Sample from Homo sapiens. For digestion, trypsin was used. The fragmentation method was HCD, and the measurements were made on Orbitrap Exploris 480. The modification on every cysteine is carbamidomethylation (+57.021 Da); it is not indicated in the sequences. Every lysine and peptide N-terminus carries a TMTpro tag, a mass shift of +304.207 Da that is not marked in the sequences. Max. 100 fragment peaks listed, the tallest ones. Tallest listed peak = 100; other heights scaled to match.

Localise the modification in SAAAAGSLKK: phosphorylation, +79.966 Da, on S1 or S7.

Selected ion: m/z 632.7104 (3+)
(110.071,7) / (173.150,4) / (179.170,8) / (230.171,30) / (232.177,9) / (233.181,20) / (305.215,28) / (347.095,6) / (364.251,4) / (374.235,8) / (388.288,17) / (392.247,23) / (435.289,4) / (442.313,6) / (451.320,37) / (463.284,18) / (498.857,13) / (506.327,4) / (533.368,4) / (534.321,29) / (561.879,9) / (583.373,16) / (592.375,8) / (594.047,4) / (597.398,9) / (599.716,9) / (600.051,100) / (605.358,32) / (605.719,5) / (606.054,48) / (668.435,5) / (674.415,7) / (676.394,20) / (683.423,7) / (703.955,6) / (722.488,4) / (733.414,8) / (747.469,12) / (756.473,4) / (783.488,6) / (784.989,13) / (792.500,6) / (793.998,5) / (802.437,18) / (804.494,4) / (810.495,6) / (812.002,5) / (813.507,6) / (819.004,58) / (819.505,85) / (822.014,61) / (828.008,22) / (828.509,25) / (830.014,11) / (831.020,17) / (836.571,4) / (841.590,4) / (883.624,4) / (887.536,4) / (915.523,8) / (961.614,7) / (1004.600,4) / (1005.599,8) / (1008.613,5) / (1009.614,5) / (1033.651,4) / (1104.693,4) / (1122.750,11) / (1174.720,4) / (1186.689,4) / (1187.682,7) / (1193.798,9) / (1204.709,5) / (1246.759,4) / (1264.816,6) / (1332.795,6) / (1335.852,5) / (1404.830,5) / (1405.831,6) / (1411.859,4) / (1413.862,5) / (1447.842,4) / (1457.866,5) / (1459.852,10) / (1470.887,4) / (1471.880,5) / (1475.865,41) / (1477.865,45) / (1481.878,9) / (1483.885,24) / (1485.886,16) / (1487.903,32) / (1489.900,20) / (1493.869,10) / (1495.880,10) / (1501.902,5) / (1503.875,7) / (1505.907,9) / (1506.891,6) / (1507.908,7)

SAAAAGS[Phospho]LKK, modified at S7. A modification at S7 accounts for b1 at 392.247, b3 at 534.321 and b4 at 605.358, whereas one at S1 does not.

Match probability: 0.99
Explained peaks: y1 (451.320); y2 (883.624); y2^2 (442.313); y3^2 (498.857); b1 (392.247); b2 (463.284); b3 (534.321); b4 (605.358); b5 (676.394); b6 (733.414); y4-H3PO4^2 (533.368); y5-H3PO4 (1122.750); y5-H3PO4^2 (561.879); y6-H3PO4 (1193.798); y6-H3PO4^2 (597.398); y7-H3PO4 (1264.816); y8-H3PO4 (1335.852); y8-H3PO4^2 (668.435); y9-H3PO4^2 (703.955); b7-H3PO4 (802.437); b8-H3PO4 (915.523); b9-H3PO4^2 (674.415); a1 (364.251); a2 (435.289); a3 (506.327); precursor-H3PO4^3 (600.051); tag ion (305.215)